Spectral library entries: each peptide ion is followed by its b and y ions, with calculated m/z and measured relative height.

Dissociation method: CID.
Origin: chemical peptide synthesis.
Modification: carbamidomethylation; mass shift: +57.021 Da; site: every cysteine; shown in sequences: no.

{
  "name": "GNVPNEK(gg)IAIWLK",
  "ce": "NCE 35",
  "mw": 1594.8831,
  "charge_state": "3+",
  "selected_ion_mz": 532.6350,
  "ms2": [[172.0717, 90, "b2"], [260.1969, 20, "y2"], [271.1401, 140, "b3"], [315.7023, 30, "y5^2"], [368.1928, 30, "b4"], [372.2444, 50, "y6^2"], [427.2118, 160, "b7^2"], [446.2762, 70, "y3"], [482.2358, 20, "b5"], [483.7538, 160, "b8^2"], [493.3133, 60, "y7^2"], [519.2723, 70, "b9^2"], [557.8346, 20, "y8^2"], [559.3602, 150, "y4"], [575.8144, 30, "b10^2"], [611.2784, 50, "b6"], [614.8561, 50, "y9^2"], [630.3973, 370, "y5"], [663.3824, 999, "y10^2"], [668.8541, 30, "b11^2"], [712.9166, 200, "y11^2"], [725.3961, 30, "b12^2"], [743.4814, 150, "y6"], [853.4163, 30, "b7"]]
}

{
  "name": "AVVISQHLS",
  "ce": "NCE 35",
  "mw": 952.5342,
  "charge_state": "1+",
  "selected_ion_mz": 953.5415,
  "ms2": [[356.1928, 50, "y3"], [383.2653, 10, "b4"], [470.2973, 10, "b5"], [484.2514, 10, "y4"], [571.2834, 60, "y5"], [598.3559, 30, "b6"], [684.3675, 70, "y6"], [735.4148, 420, "b7"], [783.4359, 60, "y7"], [848.4988, 999, "b8"]]
}

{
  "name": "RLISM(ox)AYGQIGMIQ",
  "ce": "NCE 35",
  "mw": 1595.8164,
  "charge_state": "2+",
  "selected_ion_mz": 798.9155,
  "ms2": [[260.1605, 100, "y2"], [270.1924, 10, "b2"], [383.2765, 60, "b3"], [391.2010, 20, "y3"], [448.2224, 130, "y4"], [470.3085, 30, "b4"], [561.3065, 160, "y5"], [575.3079, 30, "b10^2"], [603.8186, 230, "b11^2"], [617.3439, 60, "b5"], [669.3389, 759, "b12^2"], [688.3810, 110, "b6"], [689.3651, 80, "y6"], [725.8809, 999, "b13^2"], [746.3865, 160, "y7"], [851.4444, 210, "b7"], [908.4658, 40, "b8"], [909.4499, 90, "y8"], [980.4870, 50, "y9"], [1036.5244, 230, "b9"], [1127.5223, 10, "y10"], [1149.6085, 460, "b10"], [1206.6300, 80, "b11"], [1214.5544, 70, "y11"], [1327.6384, 10, "y12"], [1337.6704, 320, "b12"], [1450.7545, 220, "b13"]]
}

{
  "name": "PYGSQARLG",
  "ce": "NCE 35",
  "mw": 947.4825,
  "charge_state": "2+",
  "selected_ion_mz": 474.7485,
  "ms2": [[261.1234, 200, "b2"], [318.1448, 60, "b3"], [345.2245, 50, "y3"], [380.6905, 90, "b7^2"], [405.1768, 30, "b4"], [416.2616, 120, "y4"], [426.2221, 60, "y8^2"], [437.2325, 120, "b8^2"], [533.2354, 20, "b5"], [544.3202, 100, "y5"], [604.2725, 10, "b6"], [631.3522, 110, "y6"], [688.3737, 999, "y7"], [760.3737, 10, "b7"], [851.4370, 230, "y8"]]
}

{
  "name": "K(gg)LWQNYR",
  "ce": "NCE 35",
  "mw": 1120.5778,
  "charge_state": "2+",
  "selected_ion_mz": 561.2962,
  "ms2": [[175.1190, 20, "y1"], [338.1823, 110, "y2"], [356.2292, 320, "b2"], [452.2252, 180, "y3"], [542.3085, 270, "b3"], [580.2838, 290, "y4"], [670.3671, 60, "b4"], [766.3631, 999, "y5"], [784.4100, 40, "b5"], [879.4471, 70, "y6"], [947.4734, 40, "b6"]]
}

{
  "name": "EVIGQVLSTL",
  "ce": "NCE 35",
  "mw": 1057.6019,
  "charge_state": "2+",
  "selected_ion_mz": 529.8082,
  "ms2": [[229.1183, 106, "b2"], [233.1496, 244, "y2"], [320.1816, 553, "y3"], [342.2024, 149, "b3"], [399.2238, 446, "b4"], [433.2657, 840, "y4"], [626.3508, 680, "b6"], [660.3926, 32, "y6"], [717.4141, 117, "y7"], [739.4349, 999, "b7"], [826.4669, 234, "b8"], [830.4982, 53, "y8"], [927.5146, 372, "b9"], [929.5666, 21, "y9"]]
}